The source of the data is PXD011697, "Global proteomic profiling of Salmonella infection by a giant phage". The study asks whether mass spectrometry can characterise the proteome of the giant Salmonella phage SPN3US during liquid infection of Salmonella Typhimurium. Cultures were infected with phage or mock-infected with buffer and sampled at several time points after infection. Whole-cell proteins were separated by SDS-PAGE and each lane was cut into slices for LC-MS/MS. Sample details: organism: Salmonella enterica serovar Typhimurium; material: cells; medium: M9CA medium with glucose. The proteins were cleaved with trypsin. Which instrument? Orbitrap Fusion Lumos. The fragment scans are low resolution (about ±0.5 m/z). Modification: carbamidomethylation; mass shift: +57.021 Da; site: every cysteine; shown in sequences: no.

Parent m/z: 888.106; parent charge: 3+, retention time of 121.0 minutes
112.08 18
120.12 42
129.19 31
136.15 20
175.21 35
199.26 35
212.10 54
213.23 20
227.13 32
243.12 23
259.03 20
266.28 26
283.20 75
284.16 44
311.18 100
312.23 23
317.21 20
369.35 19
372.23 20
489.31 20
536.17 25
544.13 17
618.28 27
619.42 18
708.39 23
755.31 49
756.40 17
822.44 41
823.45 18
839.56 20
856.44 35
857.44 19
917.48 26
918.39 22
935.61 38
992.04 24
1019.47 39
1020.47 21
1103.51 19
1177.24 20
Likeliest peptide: (+26.02)-QGVLEEFGVTMIGATADAIDKAEDR, 0.40 or another sequence or form, 0.60
Precursor neutral mass: 2661.296 Da
Fragment matches: 311.18 b3+; 283.20 a3+; 212.10 b2+; 120.12 imm F; 175.21 y1+; 618.28 y5+; 917.48 y8+; 839.56 y16++; 1103.51 y10+